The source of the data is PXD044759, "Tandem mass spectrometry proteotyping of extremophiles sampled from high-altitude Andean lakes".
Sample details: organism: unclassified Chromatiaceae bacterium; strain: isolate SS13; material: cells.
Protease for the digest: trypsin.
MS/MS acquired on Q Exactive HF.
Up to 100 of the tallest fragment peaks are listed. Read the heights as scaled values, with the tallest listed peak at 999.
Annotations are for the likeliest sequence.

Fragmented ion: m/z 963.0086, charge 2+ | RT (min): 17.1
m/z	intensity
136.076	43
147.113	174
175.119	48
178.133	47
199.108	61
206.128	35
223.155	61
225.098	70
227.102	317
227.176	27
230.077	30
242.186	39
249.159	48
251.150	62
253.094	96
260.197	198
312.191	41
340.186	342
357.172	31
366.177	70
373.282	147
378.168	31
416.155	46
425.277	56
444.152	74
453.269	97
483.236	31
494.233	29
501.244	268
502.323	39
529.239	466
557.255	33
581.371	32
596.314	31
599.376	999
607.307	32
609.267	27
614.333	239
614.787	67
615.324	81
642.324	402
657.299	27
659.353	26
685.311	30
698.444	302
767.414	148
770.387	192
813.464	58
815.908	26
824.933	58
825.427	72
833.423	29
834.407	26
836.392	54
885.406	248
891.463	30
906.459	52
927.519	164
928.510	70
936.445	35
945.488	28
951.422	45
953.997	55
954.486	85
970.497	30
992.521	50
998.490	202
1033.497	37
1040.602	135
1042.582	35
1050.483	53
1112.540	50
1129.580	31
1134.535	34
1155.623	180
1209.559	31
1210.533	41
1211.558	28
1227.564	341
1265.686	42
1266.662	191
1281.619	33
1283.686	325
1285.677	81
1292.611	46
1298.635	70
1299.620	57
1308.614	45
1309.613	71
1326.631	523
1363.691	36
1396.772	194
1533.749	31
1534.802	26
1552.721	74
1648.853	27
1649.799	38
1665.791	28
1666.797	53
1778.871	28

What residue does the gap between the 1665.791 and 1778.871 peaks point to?
Gap 113.080: leucine or isoleucine (L/I), residue mass 113.084.

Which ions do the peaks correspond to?
599.376 y5; 1326.631 b11; 529.239 b4; 642.324 b5; 340.186 int. PEL; 1227.564 b10; 1283.686 y11; 227.102 int. PE; 698.444 y6; 501.244 a4; 885.406 b7; 614.333 a5; 998.490 b8; 260.197 y2; 1396.772 y12; 770.387 b6; 1266.662 y11-NH3; 1155.623 y10; 147.113 y1; 927.519 y8; 767.414 y13^2; 373.282 y3; 1040.602 y9; 453.269 int. PELL; 253.094 int. DH; 954.486 precursor-NH3^2; 1552.721 b13; 1309.613 b11-NH3; 225.098 int. DH-CO; 1298.635 a11; 366.177 int. DHI; 251.150 int. HI; 199.108 int. PE-CO; 223.155 int. HI-CO; 824.933 y14^2; 813.464 y7; 953.997 precursor-H2O^2; 1666.797 b14 iso1; 906.459 y15^2; 1112.540 b9; 249.159 a2; 416.155 int. YDH; 1308.614 b11-H2O; 136.076 Imm-Y; 1265.686 y11-H2O; 1210.533 b10-NH3; 242.186 y2-H2O; 502.323 y4; 581.371 y5-H2O; 1209.559 b10-H2O; 230.077 int. ND; 970.497 a8; 494.233 int. DHIQ; 833.423 b14^2; 1778.871 b15; 1665.791 b14; 227.176 int. LL; 1648.853 y14

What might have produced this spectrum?
LYDHIQDINDVPELLK
Conf.: 0.99

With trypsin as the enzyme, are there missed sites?
It has none.

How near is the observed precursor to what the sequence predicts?
A theoretical m/z of 963.0044 puts the error at +4.4 ppm.

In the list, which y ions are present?
y1, y2, y3, y4, y5, y6, y7, y8, y9, y10, y11, y12, y13, y14 and y15.

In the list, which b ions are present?
b4, b5, b6, b7, b8, b9, b10, b11, b13, b14 and b15.